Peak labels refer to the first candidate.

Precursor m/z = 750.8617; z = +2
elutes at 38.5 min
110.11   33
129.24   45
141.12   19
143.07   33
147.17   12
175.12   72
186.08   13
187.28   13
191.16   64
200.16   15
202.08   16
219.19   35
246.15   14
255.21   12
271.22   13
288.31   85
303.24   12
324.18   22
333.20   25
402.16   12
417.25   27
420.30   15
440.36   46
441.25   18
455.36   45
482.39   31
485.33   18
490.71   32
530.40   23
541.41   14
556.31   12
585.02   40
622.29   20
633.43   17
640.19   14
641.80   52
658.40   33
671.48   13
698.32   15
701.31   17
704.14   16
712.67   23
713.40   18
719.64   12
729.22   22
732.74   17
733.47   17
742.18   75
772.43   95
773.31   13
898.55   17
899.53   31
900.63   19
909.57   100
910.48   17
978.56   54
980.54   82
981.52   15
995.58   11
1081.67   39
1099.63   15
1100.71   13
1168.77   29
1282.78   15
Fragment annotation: imm. H 110.11, y1 175.12, a2 191.16, b2 219.19, y2-NH3 271.22, y2 288.31, b3 333.20, b4-H2O 402.16, y3 417.25, b4 420.30, y7^2+ 455.36, y8^2+ 490.71, y4 530.40, y9^2+ 541.41, y10^2+ 585.02, y11^2+ 641.80, y5 658.40, b7 729.22, parent-H2O^2+ 742.18, y6 772.43, y6 isotope 773.31, y7 909.57, y7 isotope 910.48, y8 980.54, y8 isotope 981.52, y9 1081.67, y10 1168.77, y11 1282.78
Top candidate: SMNSTAHNQLEIR
Conf.: 0.99
Modifications: none
Molecular formula: C60H101N21O22S
Monoisotopic mass: 1499.7151 Da
Mass error: -4.1 ppm
Intensity explained: 61%

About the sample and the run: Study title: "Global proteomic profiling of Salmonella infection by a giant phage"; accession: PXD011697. Protease for the digest: trypsin. Tandem mass spectra were obtained on Orbitrap Fusion Lumos. Fragment m/z values are accurate only to about 0.5.